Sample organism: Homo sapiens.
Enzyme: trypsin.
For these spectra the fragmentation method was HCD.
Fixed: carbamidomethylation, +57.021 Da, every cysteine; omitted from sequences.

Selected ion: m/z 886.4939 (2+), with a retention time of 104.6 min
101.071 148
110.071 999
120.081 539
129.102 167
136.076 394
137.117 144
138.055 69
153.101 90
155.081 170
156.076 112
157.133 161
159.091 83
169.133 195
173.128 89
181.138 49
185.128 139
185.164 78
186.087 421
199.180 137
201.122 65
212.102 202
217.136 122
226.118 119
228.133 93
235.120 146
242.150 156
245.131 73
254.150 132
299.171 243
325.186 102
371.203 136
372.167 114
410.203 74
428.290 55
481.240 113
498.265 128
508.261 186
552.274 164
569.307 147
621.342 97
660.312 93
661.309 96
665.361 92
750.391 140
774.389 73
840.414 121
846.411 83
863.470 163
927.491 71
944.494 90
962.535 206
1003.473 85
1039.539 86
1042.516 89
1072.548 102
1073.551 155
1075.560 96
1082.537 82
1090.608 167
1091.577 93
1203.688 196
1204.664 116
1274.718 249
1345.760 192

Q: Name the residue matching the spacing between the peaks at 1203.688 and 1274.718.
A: Taking the difference yields 71.030, in agreement with alanine (A), residue mass 71.037.

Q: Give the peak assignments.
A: 371.203: y3 +HSK; 508.261: y4 +H; 621.342: y5 +L; 750.391: y6 +E; 863.470: y7 +L; 962.535: y8 +V; 1090.608: y9 +Q; 1203.688: y10 +L; 1274.718: y11 +A; 1345.760: y12 +A; 186.087: b2 +AN; 299.171: b3 +L; 498.265: b5 +QA; 569.307: b6 +A; 129.102: y1-H2O; 410.203: b4-NH3; 481.240: b5-NH3; 552.274: b6-NH3; 665.361: b7-NH3; 157.133: internal-AL-CO; 185.128: internal-AL; 228.133: internal-NL; 242.150: internal-LQ; 101.071: imm. Q; 110.071: imm. H

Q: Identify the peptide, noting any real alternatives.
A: ANLQAALQVLELHHSK, probability 99%

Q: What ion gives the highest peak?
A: The ion observed at m/z 110.071 is imm. H. It represents the immonium ion of histidine.

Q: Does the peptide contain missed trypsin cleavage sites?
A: Missed sites: 0.